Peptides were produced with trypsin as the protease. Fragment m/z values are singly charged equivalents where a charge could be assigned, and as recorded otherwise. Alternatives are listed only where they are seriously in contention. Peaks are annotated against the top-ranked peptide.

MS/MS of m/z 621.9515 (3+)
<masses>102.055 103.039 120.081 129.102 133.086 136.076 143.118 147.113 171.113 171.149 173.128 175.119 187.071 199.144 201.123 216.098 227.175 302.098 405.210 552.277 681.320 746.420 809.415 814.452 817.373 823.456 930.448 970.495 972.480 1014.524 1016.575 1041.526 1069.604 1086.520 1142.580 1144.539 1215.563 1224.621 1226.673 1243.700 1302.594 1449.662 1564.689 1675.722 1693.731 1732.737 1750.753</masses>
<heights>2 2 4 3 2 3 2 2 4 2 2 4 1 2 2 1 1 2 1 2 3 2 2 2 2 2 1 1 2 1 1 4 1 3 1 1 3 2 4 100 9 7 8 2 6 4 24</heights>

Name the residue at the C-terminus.
Arginine, R.

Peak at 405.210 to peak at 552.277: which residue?
With a residue mass of 147.068, phenylalanine (F) matches the gap of 147.067.

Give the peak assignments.
175.12 -> y1+ +R, 405.21 -> y3+ +TE, 552.28 -> y4+ +F, 681.32 -> y5+ +E, 809.42 -> y6+ +K, 972.48 -> y7+ +Y, 1086.52 -> y8+ +N, 1215.56 -> y9+ +E, 1302.59 -> y10+ +S, 1449.66 -> y11+ +F, 1564.69 -> y12+ +D, 1693.73 -> y13+ +E, 1750.75 -> y14+ +G, 171.11 -> b2+ +LG, 1675.72 -> y13-H2O+, 1732.74 -> y14-H2O+, 143.12 -> a2+, 302.10 -> internal GED, 102.06 -> imm E, 120.08 -> imm F, 136.08 -> imm Y

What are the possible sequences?
LGEDFSENYKEFTER
ID confidence: near certain

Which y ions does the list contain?
y1, y3, y4, y5, y6, y7, y8, y9, y10, y11, y12, y13 and y14.

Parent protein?
Apoptosis inhibitor 5-like isoform X1 (LOC104229394, A0A1U7WP33, Nicotiana sylvestris), residues 386 to 400; number of other genes with the same peptide: 2.